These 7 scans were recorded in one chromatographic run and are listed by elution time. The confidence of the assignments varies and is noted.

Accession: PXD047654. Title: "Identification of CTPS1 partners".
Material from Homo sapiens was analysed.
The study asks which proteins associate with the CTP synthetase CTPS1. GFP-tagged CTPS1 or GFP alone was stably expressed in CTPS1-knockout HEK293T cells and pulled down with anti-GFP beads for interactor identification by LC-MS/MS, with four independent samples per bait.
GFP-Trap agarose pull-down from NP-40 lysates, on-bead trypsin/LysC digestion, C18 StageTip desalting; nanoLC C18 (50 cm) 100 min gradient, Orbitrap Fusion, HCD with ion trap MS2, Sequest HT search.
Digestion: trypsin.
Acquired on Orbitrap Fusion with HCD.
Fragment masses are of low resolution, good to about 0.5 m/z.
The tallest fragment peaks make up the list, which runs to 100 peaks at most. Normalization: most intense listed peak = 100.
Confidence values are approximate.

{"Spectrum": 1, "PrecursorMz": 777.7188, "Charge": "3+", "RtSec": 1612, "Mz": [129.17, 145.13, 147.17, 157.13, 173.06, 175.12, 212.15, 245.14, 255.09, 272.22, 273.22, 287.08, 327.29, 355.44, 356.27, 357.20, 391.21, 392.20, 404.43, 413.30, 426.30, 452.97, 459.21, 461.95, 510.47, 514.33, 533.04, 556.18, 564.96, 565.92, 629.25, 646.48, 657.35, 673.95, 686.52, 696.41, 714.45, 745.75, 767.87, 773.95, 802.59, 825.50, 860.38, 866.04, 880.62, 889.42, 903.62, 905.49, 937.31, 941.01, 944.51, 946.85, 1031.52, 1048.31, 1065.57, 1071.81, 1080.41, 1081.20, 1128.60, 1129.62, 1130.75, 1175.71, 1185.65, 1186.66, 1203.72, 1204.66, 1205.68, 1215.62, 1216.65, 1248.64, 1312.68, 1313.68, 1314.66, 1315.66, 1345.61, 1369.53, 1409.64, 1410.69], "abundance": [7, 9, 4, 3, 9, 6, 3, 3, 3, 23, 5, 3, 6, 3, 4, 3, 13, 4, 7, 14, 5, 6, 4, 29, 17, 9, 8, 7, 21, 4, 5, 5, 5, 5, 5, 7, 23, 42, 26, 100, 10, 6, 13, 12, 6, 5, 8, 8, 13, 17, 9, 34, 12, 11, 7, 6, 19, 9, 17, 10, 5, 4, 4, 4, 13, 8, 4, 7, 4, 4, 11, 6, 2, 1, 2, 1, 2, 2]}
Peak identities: {"147.17": "y1", "391.21": "y3", "629.25": "y5", "944.51": "y8", "1031.52": "y9", "1128.60": "y10", "564.96": "y10(2+)", "1215.62": "y11", "1312.68": "y12", "1409.64": "y13", "802.59": "y15(2+)", "880.62": "y16(2+)", "937.31": "y17(2+)", "1080.41": "y20(2+)", "173.06": "b2", "459.21": "b5", "825.50": "b8", "413.30": "b8(2+)", "461.95": "b9(2+)", "510.47": "b10(2+)", "1203.72": "b12", "129.17": "y1-H2O", "212.15": "b3-H2O", "905.49": "b9-NH3", "1185.65": "b12-H2O", "145.13": "a2", "392.20": "y3+i", "1129.62": "y10+i", "1204.66": "b12+i", "1216.65": "y11+i", "1313.68": "y12+i", "1410.69": "y13+i"}
Best candidate: ATGNDLRPPPPSPSSDLTHPM(ox)K [secure]
Formula: C99H159N29O34S

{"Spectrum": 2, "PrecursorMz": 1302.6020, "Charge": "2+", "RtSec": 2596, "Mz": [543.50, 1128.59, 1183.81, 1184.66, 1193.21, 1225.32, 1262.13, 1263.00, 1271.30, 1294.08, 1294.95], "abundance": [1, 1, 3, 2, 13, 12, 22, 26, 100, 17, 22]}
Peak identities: none
Best candidate: EREQPPRFAQPGSFEYEYAM(ox)R [uncertain]

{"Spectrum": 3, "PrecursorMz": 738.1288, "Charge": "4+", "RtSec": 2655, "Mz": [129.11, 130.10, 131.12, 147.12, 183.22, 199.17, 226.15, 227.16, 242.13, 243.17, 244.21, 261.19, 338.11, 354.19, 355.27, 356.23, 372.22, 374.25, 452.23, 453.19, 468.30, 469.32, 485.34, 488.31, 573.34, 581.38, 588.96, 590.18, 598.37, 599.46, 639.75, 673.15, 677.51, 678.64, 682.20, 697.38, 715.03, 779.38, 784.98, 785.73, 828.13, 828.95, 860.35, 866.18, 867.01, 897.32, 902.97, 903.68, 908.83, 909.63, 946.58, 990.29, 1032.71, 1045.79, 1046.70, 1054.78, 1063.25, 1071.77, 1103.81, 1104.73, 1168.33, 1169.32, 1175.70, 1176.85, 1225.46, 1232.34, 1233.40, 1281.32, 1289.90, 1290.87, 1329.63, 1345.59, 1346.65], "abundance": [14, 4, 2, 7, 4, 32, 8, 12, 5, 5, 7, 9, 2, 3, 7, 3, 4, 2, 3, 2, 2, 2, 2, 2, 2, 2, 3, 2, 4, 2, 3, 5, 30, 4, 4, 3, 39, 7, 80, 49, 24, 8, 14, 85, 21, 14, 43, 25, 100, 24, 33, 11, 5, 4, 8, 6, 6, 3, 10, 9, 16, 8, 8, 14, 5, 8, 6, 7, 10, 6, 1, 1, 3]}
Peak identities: {"147.12": "y1", "261.19": "y2", "374.25": "y3", "488.31": "y4", "1071.77": "y18(2+)", "715.03": "y18(3+)", "1176.85": "y20(2+)", "784.98": "y20(3+)", "828.13": "y21(3+)", "866.18": "y22(3+)", "908.83": "y23(3+)", "946.58": "y24(3+)", "227.16": "b2", "355.27": "b3", "469.32": "b4", "598.37": "b5", "897.32": "b23(3+)", "129.11": "y1-H2O", "243.17": "y2-H2O", "244.21": "y2-NH3", "338.11": "b3-NH3", "452.23": "b4-NH3", "199.17": "a2"}
Best candidate: ILQNEPLPERLEVNGRESEEENLNK [secure]
Formula: C124H205N37O46

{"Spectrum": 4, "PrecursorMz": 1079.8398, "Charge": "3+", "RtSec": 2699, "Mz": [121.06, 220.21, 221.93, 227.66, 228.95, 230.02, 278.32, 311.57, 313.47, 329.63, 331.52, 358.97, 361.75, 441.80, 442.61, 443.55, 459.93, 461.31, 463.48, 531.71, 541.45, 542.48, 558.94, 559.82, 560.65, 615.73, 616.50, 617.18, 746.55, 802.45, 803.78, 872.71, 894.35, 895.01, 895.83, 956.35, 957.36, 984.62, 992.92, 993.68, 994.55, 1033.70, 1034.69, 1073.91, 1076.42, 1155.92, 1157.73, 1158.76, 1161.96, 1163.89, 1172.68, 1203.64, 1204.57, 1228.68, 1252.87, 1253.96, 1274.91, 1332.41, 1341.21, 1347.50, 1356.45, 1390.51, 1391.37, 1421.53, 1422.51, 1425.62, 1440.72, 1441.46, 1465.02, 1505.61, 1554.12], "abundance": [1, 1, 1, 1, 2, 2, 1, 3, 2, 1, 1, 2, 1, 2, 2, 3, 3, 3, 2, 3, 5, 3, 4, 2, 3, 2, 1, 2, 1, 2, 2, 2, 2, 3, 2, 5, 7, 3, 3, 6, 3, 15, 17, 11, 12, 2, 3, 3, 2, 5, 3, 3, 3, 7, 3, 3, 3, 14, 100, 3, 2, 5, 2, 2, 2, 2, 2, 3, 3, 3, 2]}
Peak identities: {"956.35": "y18(2+)", "1033.70": "y20(2+)", "1163.89": "y22(2+)", "1390.51": "y26(2+)", "1440.72": "y27(2+)", "1172.68": "b10", "1332.41": "y25-NH3(2+)", "1073.91": "parent-H2O(3+)"}
Best candidate: MPETVPQEEMPGPPLNSESGEEAPTGRDKK [probable]
Formula: C135H217N37O51S2

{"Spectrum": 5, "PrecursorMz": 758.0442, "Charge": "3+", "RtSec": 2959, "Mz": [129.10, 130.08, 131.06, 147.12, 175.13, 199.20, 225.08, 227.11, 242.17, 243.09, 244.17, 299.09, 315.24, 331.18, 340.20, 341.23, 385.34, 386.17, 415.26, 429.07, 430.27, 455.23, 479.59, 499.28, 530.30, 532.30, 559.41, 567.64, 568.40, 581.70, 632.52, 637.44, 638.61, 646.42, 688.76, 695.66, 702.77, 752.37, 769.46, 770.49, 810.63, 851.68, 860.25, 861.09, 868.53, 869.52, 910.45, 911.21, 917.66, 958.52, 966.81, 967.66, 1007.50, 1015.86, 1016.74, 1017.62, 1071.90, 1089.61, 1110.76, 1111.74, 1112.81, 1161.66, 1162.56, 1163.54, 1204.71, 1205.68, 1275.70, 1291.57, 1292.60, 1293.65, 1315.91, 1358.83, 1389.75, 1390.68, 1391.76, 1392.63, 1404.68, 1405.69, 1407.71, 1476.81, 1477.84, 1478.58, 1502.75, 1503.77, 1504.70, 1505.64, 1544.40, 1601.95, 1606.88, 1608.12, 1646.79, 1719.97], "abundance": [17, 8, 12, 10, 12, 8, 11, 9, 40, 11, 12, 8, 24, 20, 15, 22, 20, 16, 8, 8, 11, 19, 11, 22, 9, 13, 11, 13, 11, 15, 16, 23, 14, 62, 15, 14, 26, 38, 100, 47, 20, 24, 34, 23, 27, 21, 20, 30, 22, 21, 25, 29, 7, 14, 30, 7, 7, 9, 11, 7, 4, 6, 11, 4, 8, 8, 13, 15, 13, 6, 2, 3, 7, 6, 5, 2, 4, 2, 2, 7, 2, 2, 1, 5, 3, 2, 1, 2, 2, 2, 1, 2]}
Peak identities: {"147.12": "y1", "315.24": "y3", "430.27": "y4", "559.41": "y5", "769.46": "y7", "385.34": "y7(2+)", "868.53": "y8", "1110.76": "y10", "244.17": "b2", "958.52": "b9", "1162.56": "b11", "581.70": "b11(2+)", "1291.57": "b12", "646.42": "b12(2+)", "1404.68": "b13", "702.77": "b13(2+)", "1503.77": "b14", "129.10": "y1-H2O", "227.11": "b2-NH3", "499.28": "b10-H2O(2+)", "637.44": "b12-H2O(2+)", "770.49": "y7+i", "1111.74": "y10+i", "1163.54": "b11+i", "1292.60": "b12+i", "1405.69": "b13+i", "1504.70": "b14+i"}
Best candidate: SRGPKSDDDGFEIVPIEDPAK [secure]
Formula: C98H154N26O36

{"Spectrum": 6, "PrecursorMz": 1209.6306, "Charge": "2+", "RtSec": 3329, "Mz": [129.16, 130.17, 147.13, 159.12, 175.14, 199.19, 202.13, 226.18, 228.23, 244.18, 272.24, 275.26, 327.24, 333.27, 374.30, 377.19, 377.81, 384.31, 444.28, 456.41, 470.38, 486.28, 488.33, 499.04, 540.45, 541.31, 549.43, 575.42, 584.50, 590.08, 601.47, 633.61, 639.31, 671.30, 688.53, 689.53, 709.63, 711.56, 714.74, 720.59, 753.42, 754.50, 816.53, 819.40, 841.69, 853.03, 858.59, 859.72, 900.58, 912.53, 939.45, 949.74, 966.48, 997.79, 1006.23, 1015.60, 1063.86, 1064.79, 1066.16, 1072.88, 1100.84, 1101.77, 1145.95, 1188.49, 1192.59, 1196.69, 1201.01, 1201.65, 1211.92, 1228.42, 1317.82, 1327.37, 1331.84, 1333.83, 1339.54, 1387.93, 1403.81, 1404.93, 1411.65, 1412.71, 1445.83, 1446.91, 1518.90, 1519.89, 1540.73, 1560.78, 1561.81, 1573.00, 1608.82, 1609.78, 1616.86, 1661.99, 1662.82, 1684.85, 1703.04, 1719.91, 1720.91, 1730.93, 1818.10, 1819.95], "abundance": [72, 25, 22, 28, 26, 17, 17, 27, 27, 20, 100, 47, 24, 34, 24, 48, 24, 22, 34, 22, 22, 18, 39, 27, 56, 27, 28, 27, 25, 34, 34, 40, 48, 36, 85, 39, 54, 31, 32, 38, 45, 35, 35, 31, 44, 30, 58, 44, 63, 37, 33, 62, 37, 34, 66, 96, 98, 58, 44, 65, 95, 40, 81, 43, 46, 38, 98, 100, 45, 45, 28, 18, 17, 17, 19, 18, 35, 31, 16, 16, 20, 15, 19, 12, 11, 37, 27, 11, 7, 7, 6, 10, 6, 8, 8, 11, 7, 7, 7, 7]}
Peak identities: {"147.13": "y1", "275.26": "y2", "374.30": "y3", "488.33": "y4", "601.47": "y5", "858.59": "y8", "1403.81": "y13", "1518.90": "y14", "1730.93": "y16", "575.42": "b5", "688.53": "b6", "900.58": "b8", "1015.60": "b9", "1445.83": "b13", "1560.78": "b14", "1818.10": "b17", "470.38": "y4-H2O", "584.50": "y5-NH3", "1616.86": "y15-NH3", "486.28": "b4-H2O", "129.16": "a1", "228.23": "a2", "1201.01": "parent-H2O(2+)", "689.53": "b6+i", "1404.93": "y13+i", "1446.91": "b13+i", "1519.89": "y14+i", "1561.81": "b14+i"}
Best candidate: RVTFALPDDAETEDTGVLNVKK [secure]
Formula: C105H172N28O37

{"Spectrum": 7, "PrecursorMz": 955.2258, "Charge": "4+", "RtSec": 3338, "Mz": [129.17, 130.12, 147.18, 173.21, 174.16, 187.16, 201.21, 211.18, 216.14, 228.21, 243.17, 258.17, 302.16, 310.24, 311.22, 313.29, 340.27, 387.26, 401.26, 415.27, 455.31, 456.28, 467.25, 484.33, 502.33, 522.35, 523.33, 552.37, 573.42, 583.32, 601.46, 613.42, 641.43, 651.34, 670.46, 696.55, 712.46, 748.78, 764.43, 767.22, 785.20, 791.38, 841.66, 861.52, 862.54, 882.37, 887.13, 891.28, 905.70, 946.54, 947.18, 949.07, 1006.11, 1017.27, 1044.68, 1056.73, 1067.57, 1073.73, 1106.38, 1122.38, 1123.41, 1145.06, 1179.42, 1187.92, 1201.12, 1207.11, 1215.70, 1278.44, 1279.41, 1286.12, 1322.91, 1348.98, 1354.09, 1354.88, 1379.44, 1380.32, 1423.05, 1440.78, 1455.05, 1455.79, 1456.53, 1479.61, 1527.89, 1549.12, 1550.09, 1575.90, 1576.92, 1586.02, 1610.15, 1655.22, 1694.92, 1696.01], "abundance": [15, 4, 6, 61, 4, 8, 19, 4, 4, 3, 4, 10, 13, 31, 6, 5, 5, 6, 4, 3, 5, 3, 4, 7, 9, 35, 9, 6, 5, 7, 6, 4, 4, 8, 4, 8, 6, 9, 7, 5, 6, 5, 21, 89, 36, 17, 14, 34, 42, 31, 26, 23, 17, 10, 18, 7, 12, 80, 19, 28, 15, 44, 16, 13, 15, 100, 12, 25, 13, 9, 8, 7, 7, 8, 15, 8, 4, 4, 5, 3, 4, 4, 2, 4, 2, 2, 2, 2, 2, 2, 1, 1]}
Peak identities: {"147.18": "y1", "310.24": "y2", "522.35": "y4", "651.34": "y5", "861.52": "y7", "613.42": "y10(2+)", "1440.78": "y12", "887.13": "y16(2+)", "1017.27": "y18(2+)", "1073.73": "y19(2+)", "1122.38": "y20(2+)", "748.78": "y20(3+)", "1278.44": "y23(2+)", "1006.11": "y28(3+)", "1044.68": "y29(3+)", "1106.38": "y31(3+)", "1145.06": "y32(3+)", "1187.92": "y33(3+)", "201.21": "b2", "258.17": "b3", "387.26": "b4", "502.33": "b5", "601.46": "b6", "1423.05": "b28(2+)", "949.07": "b28(3+)", "129.17": "y1-H2O", "1455.79": "y27-H2O(2+)", "484.33": "b5-H2O", "583.32": "b6-H2O", "670.46": "b7-H2O", "173.21": "a2", "523.33": "y4+i", "862.54": "y7+i"}
Best candidate: SLGEDVSDSGTSKPSKPLLFSSASSQNHIPIEPDYK [secure]
Formula: C166H261N43O60